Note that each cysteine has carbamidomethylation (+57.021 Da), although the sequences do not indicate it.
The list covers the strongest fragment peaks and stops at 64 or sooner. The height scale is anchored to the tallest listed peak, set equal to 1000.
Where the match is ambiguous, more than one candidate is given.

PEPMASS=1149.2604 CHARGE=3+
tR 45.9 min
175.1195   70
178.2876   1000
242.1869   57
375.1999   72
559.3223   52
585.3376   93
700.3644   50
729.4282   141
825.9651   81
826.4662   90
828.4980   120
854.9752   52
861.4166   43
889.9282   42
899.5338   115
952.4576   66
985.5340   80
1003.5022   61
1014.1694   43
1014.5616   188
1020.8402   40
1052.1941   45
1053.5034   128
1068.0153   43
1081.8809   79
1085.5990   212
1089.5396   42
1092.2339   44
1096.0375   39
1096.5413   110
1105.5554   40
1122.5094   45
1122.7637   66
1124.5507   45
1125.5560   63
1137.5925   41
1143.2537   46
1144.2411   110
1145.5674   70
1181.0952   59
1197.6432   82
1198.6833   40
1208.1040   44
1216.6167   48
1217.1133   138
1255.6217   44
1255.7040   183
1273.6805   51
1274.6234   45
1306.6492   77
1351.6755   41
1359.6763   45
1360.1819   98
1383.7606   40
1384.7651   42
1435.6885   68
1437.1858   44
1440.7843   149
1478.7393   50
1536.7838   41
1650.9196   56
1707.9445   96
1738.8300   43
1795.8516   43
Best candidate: TPGHPEIGYTPGVETTTGPLGQGLAN[+0.9840]AVGLAIAER, secure
Molecular formula: C151H241N41O51 | Theoretical neutral mass: 3444.7525 Da | Precursor mass error: +2.0 ppm | Share of listed intensity explained: 46% | Bonds covered: 18 of 34 | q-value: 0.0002 | From protein: Transketolase 2 (tktB, P33570) | Residues: 96-130 | Taxon: Escherichia coli | Measured neutral mass: 3444.759 Da | Stretches of unproven order: T1-Y9, P11-V13, P19-L20, G29-L30, A31-I32, A33-E34
Marked peaks:
175.1195	y1
375.1999	y3
559.3223	y5
729.4282	y7
828.4980	y8
899.5338	y9
1014.5616	y10
1085.5990	y11
1198.6833	y12
1255.7040	y13
1383.7606	y14
1440.7843	y15
1650.9196	y17
825.9651	y17(2+)
1707.9445	y18
952.4576	b9
1053.5034	b10
1306.6492	b13
1435.6885	b14
1738.8300	b17
1795.8516	b18
1003.5022	b20(2+)
1096.0375	b22(2+)
1124.5507	b23(2+)
1181.0952	b24(2+)
1216.6167	b25(2+)
1208.1040	b25-NH3(2+)
1143.2537	prec-H2O(3+)
826.4662	y17(2+) 13C
1384.7651	y14 13C

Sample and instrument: The specimen is from Escherichia coli. The protein sample was treated with trypsin for digestion. Spectra from Orbitrap Fusion Lumos, fragmentation method HCD.